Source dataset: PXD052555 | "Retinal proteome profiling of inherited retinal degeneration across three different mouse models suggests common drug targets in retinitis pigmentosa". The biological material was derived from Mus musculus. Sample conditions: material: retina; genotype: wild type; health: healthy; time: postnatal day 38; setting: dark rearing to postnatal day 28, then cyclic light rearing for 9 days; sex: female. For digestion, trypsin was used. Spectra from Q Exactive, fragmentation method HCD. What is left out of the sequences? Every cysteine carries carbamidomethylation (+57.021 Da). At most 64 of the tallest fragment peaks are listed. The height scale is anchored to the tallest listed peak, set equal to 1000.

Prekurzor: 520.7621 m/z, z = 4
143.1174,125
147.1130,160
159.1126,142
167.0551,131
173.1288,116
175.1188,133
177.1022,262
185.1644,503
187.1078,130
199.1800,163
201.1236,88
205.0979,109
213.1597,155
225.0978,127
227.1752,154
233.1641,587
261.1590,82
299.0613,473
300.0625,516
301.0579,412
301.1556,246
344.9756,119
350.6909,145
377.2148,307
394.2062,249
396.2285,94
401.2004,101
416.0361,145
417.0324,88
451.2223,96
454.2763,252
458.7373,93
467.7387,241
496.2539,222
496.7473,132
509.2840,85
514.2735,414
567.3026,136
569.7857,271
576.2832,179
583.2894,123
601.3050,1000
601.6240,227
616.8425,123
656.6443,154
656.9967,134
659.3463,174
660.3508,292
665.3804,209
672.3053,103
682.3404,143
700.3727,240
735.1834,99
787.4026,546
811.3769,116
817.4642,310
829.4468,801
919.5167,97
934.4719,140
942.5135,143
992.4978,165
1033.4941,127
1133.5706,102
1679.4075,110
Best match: LFQEHSSIFGFSVSHTTR, 0.99
Chemical formula: C94H138N26O28
Mass error: +0.9 ppm
Bond coverage: 10 of 17
From protein: Guanylate kinase (Guk1, Q64520)
Position in protein: 24-41
Precursor neutral mass: 2079.019 Da
Order not shown by the fragments: L1-F2, Q3-I8
Interpreted peaks: 175.1188 [y1], 233.1641 [a2], 261.1590 [b2], 301.1556 [y5++], 350.6909 [y6++], 377.2148 [y3], 394.2062 [y7++], 458.7373 [y8-H2O++], 467.7387 [y8++], 496.2539 [y9++], 514.2735 [y4], 569.7857 [y10++], 583.2894 [y5-H2O], 601.3050 [y5], 700.3727 [y6], 787.4026 [y7], 811.3769 [b7-H2O], 934.4719 [y8]